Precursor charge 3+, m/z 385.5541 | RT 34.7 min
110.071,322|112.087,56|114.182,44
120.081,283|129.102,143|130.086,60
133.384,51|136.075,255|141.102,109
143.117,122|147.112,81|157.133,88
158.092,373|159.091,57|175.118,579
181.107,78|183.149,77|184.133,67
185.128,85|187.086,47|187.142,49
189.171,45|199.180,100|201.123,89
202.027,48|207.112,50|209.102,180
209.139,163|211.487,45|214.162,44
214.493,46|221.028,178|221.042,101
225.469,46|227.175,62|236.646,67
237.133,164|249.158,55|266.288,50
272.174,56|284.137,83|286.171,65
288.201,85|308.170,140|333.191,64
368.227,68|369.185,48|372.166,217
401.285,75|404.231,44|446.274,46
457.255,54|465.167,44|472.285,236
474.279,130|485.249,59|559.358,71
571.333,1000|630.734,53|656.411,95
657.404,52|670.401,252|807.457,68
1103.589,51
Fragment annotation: 175.118 (y1); 288.201 (y2); 474.279 (y3); 571.333 (y4); 286.171 (y4^2); 670.401 (y5); 807.457 (y6); 404.231 (y6^2); 485.249 (b4); 158.092 (y1-NH3); 457.255 (y3-NH3); 249.158 (a2); 181.107 (internal AH-CO); 209.102 (internal AH); 209.139 (internal HV-CO); 237.133 (internal HV); 284.137 (internal PW); 308.170 (internal AHV); 372.166 (internal YAH); 110.071 (imm H); 112.087 (imm R-NH3); 136.075 (imm Y); 159.091 (imm W)
Sequence: LYAHVPWLR (near certain)
Precursor mass error: +0.7 ppm | Backbone bonds with an ion: 6 of 8 | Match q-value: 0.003

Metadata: Sample details: organism: Homo sapiens; material: ancient dental calculus; protein fraction: insoluble (GuHCl). The peptides result from digestion with trypsin.